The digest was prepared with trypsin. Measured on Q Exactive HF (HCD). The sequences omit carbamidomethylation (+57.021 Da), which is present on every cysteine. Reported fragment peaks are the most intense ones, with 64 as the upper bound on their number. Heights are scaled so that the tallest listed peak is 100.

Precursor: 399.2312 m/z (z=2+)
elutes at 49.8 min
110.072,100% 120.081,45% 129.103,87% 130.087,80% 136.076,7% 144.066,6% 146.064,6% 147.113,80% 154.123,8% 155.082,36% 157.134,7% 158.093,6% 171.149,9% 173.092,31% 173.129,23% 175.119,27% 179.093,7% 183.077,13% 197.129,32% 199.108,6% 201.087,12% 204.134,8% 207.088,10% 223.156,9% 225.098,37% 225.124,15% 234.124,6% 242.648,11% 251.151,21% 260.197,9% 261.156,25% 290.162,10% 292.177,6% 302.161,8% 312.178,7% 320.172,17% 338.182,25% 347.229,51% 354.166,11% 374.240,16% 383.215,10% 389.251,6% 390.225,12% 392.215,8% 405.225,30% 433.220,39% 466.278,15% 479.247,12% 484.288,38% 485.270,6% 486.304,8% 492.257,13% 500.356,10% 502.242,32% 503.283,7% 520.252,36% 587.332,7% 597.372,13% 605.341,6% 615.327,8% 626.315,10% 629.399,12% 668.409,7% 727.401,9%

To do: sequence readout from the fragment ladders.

The precursor sits at m/z 399.2312 with charge 2+, so the neutral mass is 796.448 Da.

Reading the y ions from the C-terminus, with water plus a proton (19.018) as the start:
y1 147.113: +128.095 = K
y2 260.197: +113.084 = L/I
y3 347.229: +87.032 = S
y4 484.288: +137.059 = H
y5 597.372: +113.084 = L/I
y6 668.409: +71.037 = A
From: last y ion; to: whole peptide (MH+); difference: 129.05 = E

The peptide that matches is EALHSIK, with a calculated mass of 796.444 Da. The mass differences alone cannot distinguish L from I.

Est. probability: 0.99
Fragment matches: 110.07: imm(H); 129.10: y1-H2O; 147.11: y1; 130.09: y1-NH3; 347.23: y3; 433.22: b4-H2O; 484.29: y4; 225.10: int(HS); 520.25: b5-H2O; 173.09: a2; 338.18: int(LHS); 251.15: int(LH); 320.17: int(LHS-H2O); 466.28: y4-H2O; 183.08: b2-H2O; 597.37: y5; 390.23: prec-H2O(2+); 201.09: b2; 242.65: y4(2+); 207.09: int(HS-H2O); 223.16: int(LH-CO); 260.20: y2; 668.41: y6